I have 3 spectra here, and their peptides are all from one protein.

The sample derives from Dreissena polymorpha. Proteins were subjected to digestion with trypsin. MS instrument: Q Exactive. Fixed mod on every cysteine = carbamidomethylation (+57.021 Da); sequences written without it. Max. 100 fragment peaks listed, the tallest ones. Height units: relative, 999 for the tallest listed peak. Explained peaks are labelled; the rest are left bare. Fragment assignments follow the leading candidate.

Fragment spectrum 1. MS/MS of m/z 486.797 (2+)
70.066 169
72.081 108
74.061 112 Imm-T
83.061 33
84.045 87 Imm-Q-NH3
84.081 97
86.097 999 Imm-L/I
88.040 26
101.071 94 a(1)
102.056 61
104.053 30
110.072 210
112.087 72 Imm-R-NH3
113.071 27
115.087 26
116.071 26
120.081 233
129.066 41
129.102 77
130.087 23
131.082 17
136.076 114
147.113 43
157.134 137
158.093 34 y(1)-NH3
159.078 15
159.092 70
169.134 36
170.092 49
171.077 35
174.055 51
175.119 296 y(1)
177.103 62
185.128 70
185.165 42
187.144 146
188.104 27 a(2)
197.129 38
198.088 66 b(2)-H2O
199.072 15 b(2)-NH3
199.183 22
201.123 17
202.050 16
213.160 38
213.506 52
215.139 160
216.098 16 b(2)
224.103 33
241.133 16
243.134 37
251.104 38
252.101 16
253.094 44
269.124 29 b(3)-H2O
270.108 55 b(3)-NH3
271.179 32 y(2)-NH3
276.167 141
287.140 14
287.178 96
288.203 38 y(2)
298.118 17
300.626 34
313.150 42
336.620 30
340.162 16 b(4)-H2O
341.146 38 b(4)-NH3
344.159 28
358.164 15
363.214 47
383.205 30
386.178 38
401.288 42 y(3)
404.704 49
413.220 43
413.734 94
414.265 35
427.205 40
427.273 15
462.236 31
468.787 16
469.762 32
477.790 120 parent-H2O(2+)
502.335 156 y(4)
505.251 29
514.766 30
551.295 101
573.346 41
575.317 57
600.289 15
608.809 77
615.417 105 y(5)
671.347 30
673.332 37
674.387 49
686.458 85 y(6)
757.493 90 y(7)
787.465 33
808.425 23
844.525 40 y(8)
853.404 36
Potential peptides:
#1 QSAALTLLR (high, 99%)

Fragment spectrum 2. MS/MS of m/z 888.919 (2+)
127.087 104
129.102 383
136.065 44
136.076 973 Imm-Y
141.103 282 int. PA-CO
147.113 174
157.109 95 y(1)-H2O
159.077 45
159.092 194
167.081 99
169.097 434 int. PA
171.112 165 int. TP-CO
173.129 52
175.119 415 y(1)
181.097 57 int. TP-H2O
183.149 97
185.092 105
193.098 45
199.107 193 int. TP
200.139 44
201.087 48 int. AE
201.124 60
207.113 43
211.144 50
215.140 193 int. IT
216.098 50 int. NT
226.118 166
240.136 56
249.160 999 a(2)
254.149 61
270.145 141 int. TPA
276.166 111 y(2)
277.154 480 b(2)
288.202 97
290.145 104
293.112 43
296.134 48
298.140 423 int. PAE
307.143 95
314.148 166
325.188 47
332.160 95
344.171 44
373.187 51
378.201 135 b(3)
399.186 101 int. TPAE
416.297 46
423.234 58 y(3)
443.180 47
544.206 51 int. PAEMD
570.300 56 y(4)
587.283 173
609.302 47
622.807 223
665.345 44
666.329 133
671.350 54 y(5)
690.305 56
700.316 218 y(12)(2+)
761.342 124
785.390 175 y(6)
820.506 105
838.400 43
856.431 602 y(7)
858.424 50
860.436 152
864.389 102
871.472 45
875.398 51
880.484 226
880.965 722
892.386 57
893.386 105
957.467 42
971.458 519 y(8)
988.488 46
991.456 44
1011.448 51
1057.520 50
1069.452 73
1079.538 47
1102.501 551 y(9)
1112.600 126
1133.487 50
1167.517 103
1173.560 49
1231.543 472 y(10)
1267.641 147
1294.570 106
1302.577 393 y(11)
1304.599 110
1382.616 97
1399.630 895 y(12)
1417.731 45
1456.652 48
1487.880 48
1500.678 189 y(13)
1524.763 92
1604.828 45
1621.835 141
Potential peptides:
#1 YITPAEMDANTFFTR (high, 99%)

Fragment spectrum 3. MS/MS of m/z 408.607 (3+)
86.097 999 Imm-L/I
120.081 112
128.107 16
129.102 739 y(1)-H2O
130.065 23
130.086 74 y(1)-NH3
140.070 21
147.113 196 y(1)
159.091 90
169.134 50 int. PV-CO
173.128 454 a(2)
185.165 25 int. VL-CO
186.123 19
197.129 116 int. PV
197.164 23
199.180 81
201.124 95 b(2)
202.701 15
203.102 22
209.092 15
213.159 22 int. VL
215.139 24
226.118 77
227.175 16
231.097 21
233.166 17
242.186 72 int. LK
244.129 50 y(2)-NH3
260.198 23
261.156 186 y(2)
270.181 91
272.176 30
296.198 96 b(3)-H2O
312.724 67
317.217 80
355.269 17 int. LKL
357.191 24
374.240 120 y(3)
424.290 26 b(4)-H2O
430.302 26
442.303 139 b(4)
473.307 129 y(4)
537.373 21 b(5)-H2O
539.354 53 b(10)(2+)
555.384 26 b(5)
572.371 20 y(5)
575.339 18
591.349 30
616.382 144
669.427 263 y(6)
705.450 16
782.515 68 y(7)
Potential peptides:
#1 ISLKLPVVLNK (high, 99%)

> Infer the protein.
AP-2 complex subunit alpha (DPMN_008037, A0A9D4MXL7).

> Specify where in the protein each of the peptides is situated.
QSAALTLLR (165-173), ISLKLPVVLNK (842-852), YITPAEMDANTFFTR (853-867).

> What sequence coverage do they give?
4% of the protein: 35 of 903 residues.